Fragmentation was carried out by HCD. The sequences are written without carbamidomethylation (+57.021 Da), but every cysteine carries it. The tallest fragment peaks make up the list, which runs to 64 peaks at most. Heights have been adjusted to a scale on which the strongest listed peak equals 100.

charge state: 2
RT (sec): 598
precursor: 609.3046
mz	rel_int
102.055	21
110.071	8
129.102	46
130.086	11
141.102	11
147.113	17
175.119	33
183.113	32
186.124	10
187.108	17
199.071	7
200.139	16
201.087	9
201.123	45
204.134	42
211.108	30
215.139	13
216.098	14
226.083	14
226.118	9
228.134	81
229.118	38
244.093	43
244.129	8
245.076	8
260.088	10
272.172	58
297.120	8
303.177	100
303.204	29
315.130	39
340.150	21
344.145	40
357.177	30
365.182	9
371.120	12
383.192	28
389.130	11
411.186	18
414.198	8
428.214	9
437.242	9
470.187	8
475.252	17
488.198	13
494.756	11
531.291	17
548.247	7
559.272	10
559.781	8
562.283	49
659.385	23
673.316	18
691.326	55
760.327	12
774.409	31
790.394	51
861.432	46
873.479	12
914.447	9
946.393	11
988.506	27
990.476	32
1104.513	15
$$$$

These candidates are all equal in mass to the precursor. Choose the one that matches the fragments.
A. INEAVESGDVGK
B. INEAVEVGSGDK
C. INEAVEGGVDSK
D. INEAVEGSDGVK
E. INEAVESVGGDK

Final answer: A, INEAVESGDVGK. b and y ions that find a matching peak: 13 for A, 10 for B, 10 for C, 11 for D and 11 for E.

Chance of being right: 0.99
Annotated peaks:
y1: 147.11
y2: 204.13
y3: 303.20
y5: 475.25
y6: 562.28
y7: 691.33
y8: 790.39
y9: 861.43
y10: 990.48
y11: 1104.51
b2: 228.13
b3: 357.18
b4: 428.21
y1-H2O: 129.10
y1-NH3: 130.09
y2-H2O: 186.12
y2-NH3: 187.11
y7-H2O: 673.32
b2-NH3: 211.11
b3-NH3: 340.15
b4-NH3: 411.19
a2: 200.14
internal EA: 201.09
internal VE-CO: 201.12
internal NE-CO: 216.10
internal NE-H2O: 226.08
internal VE: 229.12
internal NE: 244.09
internal SGD: 260.09
internal NEA-H2O: 297.12
internal NEA: 315.13
internal ESGD: 389.13
internal NEAV: 414.20
immonium E: 102.06